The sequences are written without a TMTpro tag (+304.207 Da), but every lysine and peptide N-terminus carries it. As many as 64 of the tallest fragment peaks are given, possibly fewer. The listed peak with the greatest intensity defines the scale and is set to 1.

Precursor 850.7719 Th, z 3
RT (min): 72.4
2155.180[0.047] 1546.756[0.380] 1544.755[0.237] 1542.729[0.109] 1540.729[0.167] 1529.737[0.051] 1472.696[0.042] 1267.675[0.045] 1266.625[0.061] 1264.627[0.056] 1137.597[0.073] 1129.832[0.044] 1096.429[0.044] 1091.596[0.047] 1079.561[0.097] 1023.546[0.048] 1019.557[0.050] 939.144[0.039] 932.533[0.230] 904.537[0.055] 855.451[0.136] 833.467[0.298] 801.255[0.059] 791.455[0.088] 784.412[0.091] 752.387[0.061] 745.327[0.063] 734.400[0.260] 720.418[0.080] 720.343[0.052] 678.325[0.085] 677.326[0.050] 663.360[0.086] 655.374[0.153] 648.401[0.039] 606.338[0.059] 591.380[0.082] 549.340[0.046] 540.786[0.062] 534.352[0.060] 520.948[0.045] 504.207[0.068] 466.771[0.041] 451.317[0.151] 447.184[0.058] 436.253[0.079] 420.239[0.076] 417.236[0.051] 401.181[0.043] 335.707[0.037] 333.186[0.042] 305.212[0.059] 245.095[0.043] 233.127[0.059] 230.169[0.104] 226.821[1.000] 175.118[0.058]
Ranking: {"DSVGAVVM(ox)GPYADLAEGM(ox)K": "very high"}
Formula: C98[13C]14H182N22[15N]4O36S2; Precursor error: -2.5 ppm; Intensity explained: 38%; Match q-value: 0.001; Measured neutral mass: 2549.294 Da
Assigned peaks: y1 = 451.317, y3 = 655.374, y4 = 784.412, y5 = 855.451, b1 = 420.239, b3 = 606.338, b4 = 663.360, b5 = 734.400, b6 = 833.467, b7 = 932.533, b8 = 1079.561, y2-CH4SO = 534.352, y3-CH4SO = 591.380, y4-CH4SO = 720.418, y5-CH4SO = 791.455, y7-CH4SO = 1019.557, a7 = 904.537, int. VM(ox)GP = 401.181, int. PYAD = 447.184, whole tag = 305.212

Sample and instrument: Protein cleavage by trypsin. The instrument was Orbitrap Fusion Lumos.